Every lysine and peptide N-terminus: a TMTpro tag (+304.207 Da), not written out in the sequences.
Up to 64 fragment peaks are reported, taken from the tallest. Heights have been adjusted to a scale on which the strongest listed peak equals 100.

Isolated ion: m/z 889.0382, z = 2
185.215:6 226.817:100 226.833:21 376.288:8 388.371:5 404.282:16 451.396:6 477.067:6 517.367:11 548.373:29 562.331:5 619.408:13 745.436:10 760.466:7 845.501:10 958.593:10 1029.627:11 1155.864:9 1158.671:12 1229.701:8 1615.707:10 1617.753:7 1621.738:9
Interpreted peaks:
  548.373 y2
  619.408 y3
  404.282 b1
  517.367 b2
  845.501 b5
  958.593 b6
  1029.627 b7
  1158.671 b8
  1229.701 b9
  376.288 a1
Sequences that fit:
  VLQEALAEAPK, 0.99
Chemical formula: C68[13C]14H139N15[15N]4O23 | Theoretical neutral mass: 1776.0642 Da | Error: -1.3 ppm | Intensity explained: 39% | Cleavages seen: 7 of 10 | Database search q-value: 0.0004 | Source protein: Uncharacterized protein (Bd3119, Q6MIN4) | Position in protein: 466-476 | Protein's organism: Bdellovibrio bacteriovorus | Precursor neutral mass: 1776.062 Da | Order taken from the database: Q3-A5, P10-K11

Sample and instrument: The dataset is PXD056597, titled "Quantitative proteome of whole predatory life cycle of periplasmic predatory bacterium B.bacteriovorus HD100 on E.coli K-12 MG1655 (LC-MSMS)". Organism of origin: Bdellovibrio bacteriovorus HD100. Cell pellets boiled in SDS/DTT, SP3 cleanup, trypsin digestion, TMTpro 18-plex labelling with pooled reference, high-pH reversed-phase prefractionation into 9 pools, nano-LC C18 DDA on Orbitrap with HCD. The sample: strain: HD100 and K-12 MG1655; material: cell pellet; genotype: wild type; medium: Ca/HEPES buffer. Enzymatic digestion was performed using trypsin. Measured on Orbitrap Fusion Lumos.